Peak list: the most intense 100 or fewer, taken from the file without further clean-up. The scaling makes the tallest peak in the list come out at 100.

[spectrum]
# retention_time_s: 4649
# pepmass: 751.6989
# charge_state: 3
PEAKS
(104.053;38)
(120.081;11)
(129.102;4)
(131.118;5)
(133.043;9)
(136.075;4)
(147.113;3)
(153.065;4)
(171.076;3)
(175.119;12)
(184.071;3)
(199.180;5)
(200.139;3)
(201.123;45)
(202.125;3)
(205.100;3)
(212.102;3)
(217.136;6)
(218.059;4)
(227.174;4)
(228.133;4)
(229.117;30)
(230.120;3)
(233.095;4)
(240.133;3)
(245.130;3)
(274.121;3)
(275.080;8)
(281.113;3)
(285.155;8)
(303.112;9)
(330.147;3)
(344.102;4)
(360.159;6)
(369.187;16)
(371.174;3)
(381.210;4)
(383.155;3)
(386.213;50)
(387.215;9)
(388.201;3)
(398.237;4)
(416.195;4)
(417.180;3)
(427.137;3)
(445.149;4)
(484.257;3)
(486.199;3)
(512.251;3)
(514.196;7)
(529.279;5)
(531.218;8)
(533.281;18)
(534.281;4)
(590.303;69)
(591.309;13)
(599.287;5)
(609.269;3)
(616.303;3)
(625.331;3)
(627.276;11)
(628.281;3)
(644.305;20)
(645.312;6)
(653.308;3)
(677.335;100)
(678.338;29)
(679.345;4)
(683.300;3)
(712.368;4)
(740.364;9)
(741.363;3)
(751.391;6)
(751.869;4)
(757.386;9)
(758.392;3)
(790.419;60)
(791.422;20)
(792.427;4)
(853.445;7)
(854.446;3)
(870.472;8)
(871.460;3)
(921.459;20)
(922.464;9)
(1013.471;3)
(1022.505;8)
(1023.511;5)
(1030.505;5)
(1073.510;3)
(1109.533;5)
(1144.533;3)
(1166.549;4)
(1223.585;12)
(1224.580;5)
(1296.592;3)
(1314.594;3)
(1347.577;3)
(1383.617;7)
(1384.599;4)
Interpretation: DLMGNILLC[+57.0215]GGSTMLSGFPNR
How sure: very high, 99%
Modifications: carbamidomethylation on C9 | Monoisotopic mass: 2252.0752 Da | Precursor error: -0.1 ppm | Cleavages seen: 18 of 20 | Neutral mass: 2252.075 Da
Explained peaks: 677.335 y6 | 590.303 y5 | 790.419 y7 | 386.213 y3 | 201.123 a2 | 104.053 imm M | 229.117 b2 | 678.338 y6 M+1 | 644.305 b6 | 791.422 y7 M+1 | 921.459 y8 | 533.281 y4 | 369.187 y3-NH3 | 591.309 y5 M+1 | 1223.585 y12 | 175.119 y1 | 120.081 imm F | 627.276 b6-NH3 | 740.364 b7-NH3 | 387.215 y3 M+1 | 922.464 y8 M+1 | 133.043 imm C(cam) | 303.112 int MGN | 757.386 b7 | 1022.505 y9 | 275.080 int C[+57.0215]GG | 285.155 int GNI | 531.218 b5 | 870.472 b8 | 853.445 b8-NH3 | 514.196 b5-NH3 | 1383.617 y13 | 217.136 int LM-CO | 645.312 b6 M+1 | 360.159 b3 | 1224.580 y12 M+1 | 1030.505 b9 | 1109.533 y10 | 199.180 int IL-CO | 1023.511 y9 M+1 | 792.427 y7 M+2 | 1166.549 y11 | 679.345 y6 M+2 | 398.237 int GNIL | 233.095 int TM | 416.195 int LMGN | 227.174 int IL | 218.059 int C[+57.0215]G | 534.281 y4 M+1 | 228.133 int NI | 274.121 int LC[+57.0215] | 245.130 int LM | 417.180 b4 | 212.102 int PN | 205.100 int TM-CO | 854.446 b8-NH3 M+1 | 1013.471 b9-NH3 | 683.300 y13-H2O++ | 741.363 b7-NH3 M+1 | 202.125 a2 M+1 | 230.120 b2 M+1 | 200.139 int NI-CO | 628.281 b6-NH3 M+1 | 758.392 b7 M+1

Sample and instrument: Organism: Homo sapiens. The sample: material: ejaculated spermatozoa. The digest was prepared with trypsin. Precursor fragmentation: HCD.